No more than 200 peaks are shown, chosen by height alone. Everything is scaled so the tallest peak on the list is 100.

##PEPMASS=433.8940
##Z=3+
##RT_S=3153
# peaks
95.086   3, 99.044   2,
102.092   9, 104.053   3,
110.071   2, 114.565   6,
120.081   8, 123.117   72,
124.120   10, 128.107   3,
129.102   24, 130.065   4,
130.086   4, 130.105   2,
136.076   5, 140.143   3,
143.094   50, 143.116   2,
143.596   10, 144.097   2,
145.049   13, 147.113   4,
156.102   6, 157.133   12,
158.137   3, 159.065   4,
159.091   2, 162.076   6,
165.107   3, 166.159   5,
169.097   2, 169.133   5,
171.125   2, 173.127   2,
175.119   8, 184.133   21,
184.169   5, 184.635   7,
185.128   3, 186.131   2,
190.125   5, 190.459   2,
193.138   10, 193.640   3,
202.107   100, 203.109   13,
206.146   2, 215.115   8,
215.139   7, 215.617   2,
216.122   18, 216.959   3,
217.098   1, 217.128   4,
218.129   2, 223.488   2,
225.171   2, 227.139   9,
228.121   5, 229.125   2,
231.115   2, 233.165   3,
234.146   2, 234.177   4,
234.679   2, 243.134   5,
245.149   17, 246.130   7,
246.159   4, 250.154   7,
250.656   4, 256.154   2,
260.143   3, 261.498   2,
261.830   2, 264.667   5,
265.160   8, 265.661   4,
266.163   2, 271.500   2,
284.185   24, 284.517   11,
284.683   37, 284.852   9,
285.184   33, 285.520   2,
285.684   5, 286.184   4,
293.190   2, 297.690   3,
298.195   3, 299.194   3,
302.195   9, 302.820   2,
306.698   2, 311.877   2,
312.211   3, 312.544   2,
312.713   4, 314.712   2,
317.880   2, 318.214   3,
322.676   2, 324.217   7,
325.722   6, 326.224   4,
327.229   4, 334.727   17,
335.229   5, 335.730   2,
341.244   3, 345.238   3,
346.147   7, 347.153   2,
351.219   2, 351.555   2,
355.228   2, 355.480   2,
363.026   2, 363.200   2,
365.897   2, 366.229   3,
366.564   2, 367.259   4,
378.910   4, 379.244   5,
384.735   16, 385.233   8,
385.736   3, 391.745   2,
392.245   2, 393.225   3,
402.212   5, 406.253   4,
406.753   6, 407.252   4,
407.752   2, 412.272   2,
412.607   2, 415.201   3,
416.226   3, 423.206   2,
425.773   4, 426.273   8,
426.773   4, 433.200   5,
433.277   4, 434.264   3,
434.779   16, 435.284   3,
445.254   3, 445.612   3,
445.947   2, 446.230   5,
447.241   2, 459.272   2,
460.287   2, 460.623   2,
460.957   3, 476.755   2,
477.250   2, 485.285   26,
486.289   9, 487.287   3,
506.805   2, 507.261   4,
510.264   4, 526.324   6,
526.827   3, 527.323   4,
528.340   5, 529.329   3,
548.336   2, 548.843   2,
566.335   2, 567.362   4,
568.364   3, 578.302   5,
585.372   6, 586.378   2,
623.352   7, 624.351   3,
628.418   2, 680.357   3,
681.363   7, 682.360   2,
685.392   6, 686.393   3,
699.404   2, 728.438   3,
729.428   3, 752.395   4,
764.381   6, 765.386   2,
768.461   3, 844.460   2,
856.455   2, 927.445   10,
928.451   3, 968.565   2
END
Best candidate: IMKYWANFAR, strong, 90%
Modifications: none
Mass error: +0.6 ppm
Explained intensity: 5%
Backbone bonds with an ion: 7 of 9
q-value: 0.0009
Source protein: Pyrethroid hydrolase Ces2e (Ces2e, Q8BK48)
Protein's organism: Mus musculus
Measured neutral mass: 1298.660 Da
Peak assignments: [(104.053, "imm M"), (120.081, "imm F"), (136.076, "imm Y"), (159.091, "imm W"), (175.119, "y1"), (246.159, "y2"), (393.225, "y3"), (507.261, "y4"), (578.302, "y5"), (764.381, "y6"), (765.386, "y6 13C"), (927.445, "y7"), (928.451, "y7 13C")]

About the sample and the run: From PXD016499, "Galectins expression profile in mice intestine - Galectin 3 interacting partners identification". Material from Mus musculus was analysed. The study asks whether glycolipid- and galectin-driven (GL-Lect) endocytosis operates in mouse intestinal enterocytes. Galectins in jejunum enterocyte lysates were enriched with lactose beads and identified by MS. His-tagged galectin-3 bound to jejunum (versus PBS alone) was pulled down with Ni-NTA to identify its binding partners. Sample conditions: strain: C57BL/6; material: jejunum enterocytes. Digest: trypsin. How were the ions fragmented? By HCD.